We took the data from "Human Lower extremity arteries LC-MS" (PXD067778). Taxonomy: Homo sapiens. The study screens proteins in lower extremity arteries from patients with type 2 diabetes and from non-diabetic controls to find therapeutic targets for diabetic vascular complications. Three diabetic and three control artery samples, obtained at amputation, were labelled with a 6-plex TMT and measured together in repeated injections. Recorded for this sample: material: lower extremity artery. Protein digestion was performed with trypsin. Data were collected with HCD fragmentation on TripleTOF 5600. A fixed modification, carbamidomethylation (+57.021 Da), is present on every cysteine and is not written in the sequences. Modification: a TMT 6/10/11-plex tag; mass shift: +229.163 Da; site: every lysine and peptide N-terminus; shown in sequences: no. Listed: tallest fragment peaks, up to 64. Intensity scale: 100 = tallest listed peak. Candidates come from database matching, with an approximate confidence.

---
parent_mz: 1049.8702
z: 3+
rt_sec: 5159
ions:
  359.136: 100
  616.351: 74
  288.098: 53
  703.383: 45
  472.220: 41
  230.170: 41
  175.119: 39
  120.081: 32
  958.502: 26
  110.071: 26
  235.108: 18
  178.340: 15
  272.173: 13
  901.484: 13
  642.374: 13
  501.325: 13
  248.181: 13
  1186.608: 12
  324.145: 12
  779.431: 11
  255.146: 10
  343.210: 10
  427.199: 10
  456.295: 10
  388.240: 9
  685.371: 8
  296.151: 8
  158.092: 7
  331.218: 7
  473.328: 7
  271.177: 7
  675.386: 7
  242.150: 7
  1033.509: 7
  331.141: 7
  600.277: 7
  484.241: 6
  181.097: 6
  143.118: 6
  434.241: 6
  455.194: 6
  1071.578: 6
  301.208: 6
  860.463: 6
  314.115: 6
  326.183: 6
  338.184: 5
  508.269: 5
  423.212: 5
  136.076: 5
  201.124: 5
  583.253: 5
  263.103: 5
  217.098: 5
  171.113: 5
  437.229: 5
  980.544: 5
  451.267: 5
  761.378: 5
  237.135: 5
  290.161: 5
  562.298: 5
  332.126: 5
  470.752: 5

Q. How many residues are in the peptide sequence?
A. It has 27 residues.

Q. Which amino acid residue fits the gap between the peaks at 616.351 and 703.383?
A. The residue mass of serine (S) is 87.032, which matches the gap of 87.032.

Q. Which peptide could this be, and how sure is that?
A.
#1 TGLDSPTGIDFSDITANSFTVHWIAPR - 0.99

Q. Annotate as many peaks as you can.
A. 110.071 (immonium H) | 120.081 (immonium F) | 143.118 (internal GL-CO) | 158.092 (y1-NH3+) | 171.113 (internal GL) | 175.119 (y1+) | 201.124 (internal TV) | 217.098 (internal FS-H2O) | 230.170 (tag ion) | 235.108 (internal FS) | 237.135 (internal VH) | 255.146 (y2-NH3+) | 263.103 (internal DF) | 272.173 (y2+) | 296.151 (internal HW-CO) | 324.145 (internal HW) | 326.183 (y3-NH3+) | 331.218 (b1+) | 338.184 (internal TVH) | 343.210 (y3+) | 388.240 (b2+) | 423.212 (internal VHW) | 437.229 (internal HWI) | 456.295 (y4+) | 473.328 (a3+) | 484.241 (internal PTGID) | 501.325 (b3+) | 508.269 (internal HWIA) | 616.351 (b4+) | 642.374 (y5+) | 675.386 (a5+) | 685.371 (b5-H2O+) | 703.383 (b5+) | 779.431 (y6+) | 901.484 (b7+) | 958.502 (b8+) | 1186.608 (b10+)

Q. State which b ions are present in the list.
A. b1, b2, b3, b4, b5, b7, b8 and b10.

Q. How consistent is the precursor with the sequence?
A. m/z (calc) = 1049.8698; error = +0.4 ppm.